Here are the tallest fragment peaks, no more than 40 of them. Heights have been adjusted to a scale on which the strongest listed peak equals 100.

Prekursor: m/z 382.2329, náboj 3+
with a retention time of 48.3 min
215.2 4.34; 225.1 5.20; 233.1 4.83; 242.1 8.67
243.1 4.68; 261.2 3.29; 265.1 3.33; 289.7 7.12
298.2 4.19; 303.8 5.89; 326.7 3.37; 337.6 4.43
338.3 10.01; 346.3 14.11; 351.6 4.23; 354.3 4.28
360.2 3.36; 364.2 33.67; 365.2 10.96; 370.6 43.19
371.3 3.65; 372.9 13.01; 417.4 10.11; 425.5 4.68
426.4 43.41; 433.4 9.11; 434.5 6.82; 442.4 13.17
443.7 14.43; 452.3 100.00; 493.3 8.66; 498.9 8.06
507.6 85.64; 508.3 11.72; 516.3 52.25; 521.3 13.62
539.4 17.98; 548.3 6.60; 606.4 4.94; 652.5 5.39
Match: LQNHLIQLR(+10.01) - 0.99
Modified residues: a heavy SILAC label on R9 | Molecular formula: C44[13C]6H87N13[15N]4O13 | Calculated monoisotopic mass: 1143.6752 Da | Error: +1.5 ppm | Observed mass: 1143.677 Da
Peak identities:
215.2 4.34 "n/a"; 225.1 5.20 "n/a"; 233.1 4.83 "n/a"; 242.1 8.67 "b2"
243.1 4.68 "n/a"; 261.2 3.29 "n/a"; 265.1 3.33 "n/a"; 289.7 7.12 "n/a"
298.2 4.19 "y2"; 303.8 5.89 "b5^2"; 326.7 3.37 "y5^2"; 337.6 4.43 "n/a"
338.3 10.01 "n/a"; 346.3 14.11 "n/a"; 351.6 4.23 "n/a"; 354.3 4.28 "n/a"
360.2 3.36 "b6^2"; 364.2 33.67 "n/a"; 365.2 10.96 "n/a"; 370.6 43.19 "n/a"
371.3 3.65 "n/a"; 372.9 13.01 "n/a"; 417.4 10.11 "n/a"; 425.5 4.68 "n/a"
426.4 43.41 "y3"; 433.4 9.11 "n/a"; 434.5 6.82 "n/a"; 442.4 13.17 "n/a"
443.7 14.43 "n/a"; 452.3 100.00 "y7^2"; 493.3 8.66 "b4"; 498.9 8.06 "n/a"
507.6 85.64 "n/a"; 508.3 11.72 "n/a"; 516.3 52.25 "y8^2"; 521.3 13.62 "n/a"
539.4 17.98 "y4"; 548.3 6.60 "n/a"; 606.4 4.94 "b5"; 652.5 5.39 "y5"

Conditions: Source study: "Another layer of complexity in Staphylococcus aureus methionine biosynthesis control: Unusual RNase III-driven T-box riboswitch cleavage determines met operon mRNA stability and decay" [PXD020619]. The specimen is from Staphylococcus aureus subsp. aureus str. Newman. Protease for the digest: trypsin. Ion dissociation was performed by CID. Fragment m/z values are accurate only to about 0.5.